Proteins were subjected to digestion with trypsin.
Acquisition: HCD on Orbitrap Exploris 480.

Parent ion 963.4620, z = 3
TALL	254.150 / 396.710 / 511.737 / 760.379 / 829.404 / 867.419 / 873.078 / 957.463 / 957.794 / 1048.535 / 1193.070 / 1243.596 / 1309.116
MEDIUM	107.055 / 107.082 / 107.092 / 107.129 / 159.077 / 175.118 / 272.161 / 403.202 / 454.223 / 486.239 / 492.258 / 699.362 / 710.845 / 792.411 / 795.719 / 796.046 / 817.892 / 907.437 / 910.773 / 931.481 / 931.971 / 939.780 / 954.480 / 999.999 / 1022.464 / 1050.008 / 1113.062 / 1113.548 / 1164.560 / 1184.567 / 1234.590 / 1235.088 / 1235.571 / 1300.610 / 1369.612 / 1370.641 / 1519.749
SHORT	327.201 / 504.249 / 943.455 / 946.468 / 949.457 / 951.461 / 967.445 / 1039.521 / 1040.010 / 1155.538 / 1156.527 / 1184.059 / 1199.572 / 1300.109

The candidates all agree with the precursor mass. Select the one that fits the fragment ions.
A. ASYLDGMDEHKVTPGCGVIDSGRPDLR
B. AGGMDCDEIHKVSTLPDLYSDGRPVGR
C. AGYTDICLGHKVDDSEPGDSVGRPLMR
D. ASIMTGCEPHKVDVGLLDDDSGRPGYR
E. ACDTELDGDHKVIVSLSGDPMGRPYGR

Pick D, ASIMTGCEPHKVDVGLLDDDSGRPGYR.

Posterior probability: 99%
Annotation: {"y19^2": 1048.535, "y23^2": 1243.596, "y22^2": 1193.070, "precursor-NH3^3": 957.794, "b3-H2O": 254.150, "y24^3": 873.078, "y7^2": 396.710, "y24^2": 1309.116, "y14^2": 760.379, "y9^2": 511.737, "precursor-H2O^3": 957.463, "y16^2": 867.419, "b3": 272.161, "y8^2": 454.223, "y25^3": 910.773, "y21^2": 1164.560, "y4": 492.258, "y23-NH3^2": 1235.088, "y17^2": 931.481, "y7": 792.411, "y26^3": 939.780, "y22-NH3^2": 1184.567, "y20^2": 1113.062, "y1": 175.118, "y15^2": 817.892, "y8": 907.437, "y24-NH3^2": 1300.610, "y9": 1022.464, "b4": 403.202, "y18^2": 999.999, "b13": 1369.612, "y23-H2O^2": 1234.590, "y13^2": 710.845, "b2": 159.077, "y14": 1519.749, "b5-H2O": 486.239, "b5": 504.249, "y19-H2O^2": 1039.521, "b11": 1155.538, "y19-NH3^2": 1040.010, "y24-H2O^2": 1300.109, "y22-H2O^2": 1184.059}